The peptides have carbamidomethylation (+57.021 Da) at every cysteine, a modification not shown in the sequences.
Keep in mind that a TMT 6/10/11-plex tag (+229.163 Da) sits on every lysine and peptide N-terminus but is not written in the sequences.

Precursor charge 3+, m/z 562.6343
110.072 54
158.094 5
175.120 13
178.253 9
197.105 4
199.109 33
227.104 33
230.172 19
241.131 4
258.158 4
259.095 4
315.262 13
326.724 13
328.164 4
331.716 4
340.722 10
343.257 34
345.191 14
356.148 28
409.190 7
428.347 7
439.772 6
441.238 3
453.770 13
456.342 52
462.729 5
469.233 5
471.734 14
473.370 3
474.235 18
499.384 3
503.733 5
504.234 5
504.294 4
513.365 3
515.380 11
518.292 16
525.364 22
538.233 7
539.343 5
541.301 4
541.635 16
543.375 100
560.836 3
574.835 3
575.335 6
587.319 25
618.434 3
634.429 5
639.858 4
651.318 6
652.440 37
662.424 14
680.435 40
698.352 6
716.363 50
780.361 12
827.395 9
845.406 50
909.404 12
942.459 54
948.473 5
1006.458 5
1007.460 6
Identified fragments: {"543.38": "b3", "942.46": "y8-CH4SO", "110.07": "immonium H", "456.34": "b2", "716.36": "y6-CH4SO", "845.41": "y7-CH4SO", "680.44": "b4", "652.44": "a4", "343.26": "b1", "227.10": "int PE", "199.11": "int PE-CO", "356.15": "int PEE", "587.32": "y5-CH4SO", "525.36": "b3-H2O", "230.17": "tag ion", "474.24": "y4-CH4SO", "518.29": "b7^2", "471.73": "y8-CH4SO^2", "662.42": "b4-H2O", "345.19": "y3-CH4SO", "453.77": "b6^2", "175.12": "y1", "315.26": "a1", "909.40": "y7", "780.36": "y6", "515.38": "a3", "340.72": "b4^2", "538.23": "y4", "428.35": "a2", "409.19": "y3", "651.32": "y5", "1007.46": "y8 isotope", "504.23": "y8^2 isotope", "469.23": "int PEEI", "503.73": "y8^2", "1006.46": "y8", "158.09": "y1-NH3", "541.30": "prec-CH4SO^3", "331.72": "b4-H2O^2", "258.16": "y2-CH4SO", "259.10": "int EE", "574.84": "b8^2"}
Hits:
1. LLSHPEEIESM(ox)R - 0.99
Chemical formula: C69[13C]4H121N18[15N]O24S
Theoretical neutral mass: 1684.8657 Da
Share of listed intensity explained: 88%
Bond coverage: 10 of 11
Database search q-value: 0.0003
From protein: Monogalactosyldiacylglycerol synthase (Dhaf_4379, B8FVI2)
Residues: 337-348
Species: Desulfitobacterium hafniense
Neutral mass: 1684.881 Da
Termini: one end was not made by the enzyme
Stretches of unproven order: S10-M11

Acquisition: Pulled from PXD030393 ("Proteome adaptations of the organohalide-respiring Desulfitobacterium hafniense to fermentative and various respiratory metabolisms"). This sample is of Desulfitobacterium hafniense DCB-2 origin. Sample conditions: strain: DCB-2; material: cells; extract: OFF-Gel peptide fraction; fraction: 03. Proteins were cut into peptides with trypsin. Fragmentation by HCD; spectra measured on Orbitrap Fusion Lumos.